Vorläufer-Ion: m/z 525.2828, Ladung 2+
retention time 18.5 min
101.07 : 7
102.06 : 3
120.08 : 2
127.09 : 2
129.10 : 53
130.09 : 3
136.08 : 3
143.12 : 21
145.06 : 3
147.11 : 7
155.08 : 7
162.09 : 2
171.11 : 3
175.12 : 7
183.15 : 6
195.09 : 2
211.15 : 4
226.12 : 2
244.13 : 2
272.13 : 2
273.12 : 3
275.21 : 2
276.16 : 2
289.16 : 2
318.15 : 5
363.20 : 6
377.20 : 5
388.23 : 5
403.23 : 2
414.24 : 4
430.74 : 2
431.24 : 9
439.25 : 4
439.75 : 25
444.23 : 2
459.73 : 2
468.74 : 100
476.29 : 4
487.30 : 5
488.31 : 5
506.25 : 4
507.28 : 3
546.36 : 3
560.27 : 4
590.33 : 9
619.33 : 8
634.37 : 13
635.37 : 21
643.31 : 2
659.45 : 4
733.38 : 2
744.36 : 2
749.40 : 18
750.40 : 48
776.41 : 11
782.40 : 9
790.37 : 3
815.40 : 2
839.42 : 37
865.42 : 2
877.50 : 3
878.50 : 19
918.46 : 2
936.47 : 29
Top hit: IPGYLETEK
How sure: 0.99
PTMs: none
Calculated mass: 1048.5441 Da
Mass error: +6.6 ppm
Bond coverage: 8 of 8
Source protein: Lon protease (lon, A0A4P6HRY7)
Location: 503-511
Marked peaks: 102.06 imm(E), 129.10 y1-H2O, 130.09 y1-NH3, 136.08 imm(Y), 147.11 y1, 183.15 a2, 211.15 b2, 276.16 y2, 318.15 int PGY, 377.20 y3, 459.73 y8-H2O++, 468.74 y8++, 506.25 y4, 560.27 int PGYLE, 619.33 y5, 782.40 y6, 839.42 y7, 918.46 y8-H2O, 936.47 y8
Further peaks fit a co-eluting peptide: GIKDFVVNR [z=2] - 171.11 b2, 175.12 y1, 289.16 y2, 388.23 y3, 414.24 b4, 487.30 y4, 634.37 y5, 749.40 y6, 877.50 y7

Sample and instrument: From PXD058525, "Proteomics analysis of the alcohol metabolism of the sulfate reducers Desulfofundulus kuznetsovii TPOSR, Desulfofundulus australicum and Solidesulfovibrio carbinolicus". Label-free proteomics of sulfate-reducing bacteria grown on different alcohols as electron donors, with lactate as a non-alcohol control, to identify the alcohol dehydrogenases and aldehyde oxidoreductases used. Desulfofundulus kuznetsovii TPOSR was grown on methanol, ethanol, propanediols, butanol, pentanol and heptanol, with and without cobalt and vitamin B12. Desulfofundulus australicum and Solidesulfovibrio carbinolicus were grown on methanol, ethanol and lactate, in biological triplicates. The sample: material: cells; genotype: wild type; treatment: electron donor: ethanol; dose: 20 mM; medium: sulfate basal medium with cobalt and vitamin B12; time: mid-exponential phase. The peptides come from proteins digested with trypsin. Spectra were acquired by HCD fragmentation; the instrument was Orbitrap Exploris 480.